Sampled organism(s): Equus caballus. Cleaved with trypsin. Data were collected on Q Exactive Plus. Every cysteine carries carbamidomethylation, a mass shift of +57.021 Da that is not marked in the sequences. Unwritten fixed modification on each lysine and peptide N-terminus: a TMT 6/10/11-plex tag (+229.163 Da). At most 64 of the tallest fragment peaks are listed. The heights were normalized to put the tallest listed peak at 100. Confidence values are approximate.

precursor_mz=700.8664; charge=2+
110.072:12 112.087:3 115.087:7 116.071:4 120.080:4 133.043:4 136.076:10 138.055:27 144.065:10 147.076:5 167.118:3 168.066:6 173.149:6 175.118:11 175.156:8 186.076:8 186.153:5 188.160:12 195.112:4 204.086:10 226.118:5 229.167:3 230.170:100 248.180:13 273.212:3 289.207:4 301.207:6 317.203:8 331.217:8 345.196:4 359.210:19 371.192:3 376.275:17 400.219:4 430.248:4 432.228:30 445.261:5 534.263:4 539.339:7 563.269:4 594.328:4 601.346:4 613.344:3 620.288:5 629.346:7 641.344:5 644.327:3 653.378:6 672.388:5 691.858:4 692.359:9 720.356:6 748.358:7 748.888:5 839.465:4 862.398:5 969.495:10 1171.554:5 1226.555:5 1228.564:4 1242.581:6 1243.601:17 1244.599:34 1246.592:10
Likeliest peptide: SDMGQNYK
Probability: 0.99
Modified residues: only the fixed ones; Monoisotopic mass: 1399.7171 Da; Precursor mass error: +0.8 ppm; Source protein: Desmoglein-1 (DSG1, A0A9L0QYD5); Protein positions: 396-403; Protein's organism: Equus caballus; Neutral mass: 1399.718 Da; Termini: one end was not made by the enzyme
Peak labels: 230.17: cleaved tag; 432.23: b2; 376.28: y1; 136.08: immonium Y; 969.50: y6; 692.36: prec-NH3²⁺; 317.20: b1; 748.36: b5; 539.34: y2; 653.38: y3; 720.36: a5; 620.29: b4; 862.40: b6; 289.21: a1; 691.86: prec-H2O²⁺; 534.26: y7-NH3²⁺; 563.27: b3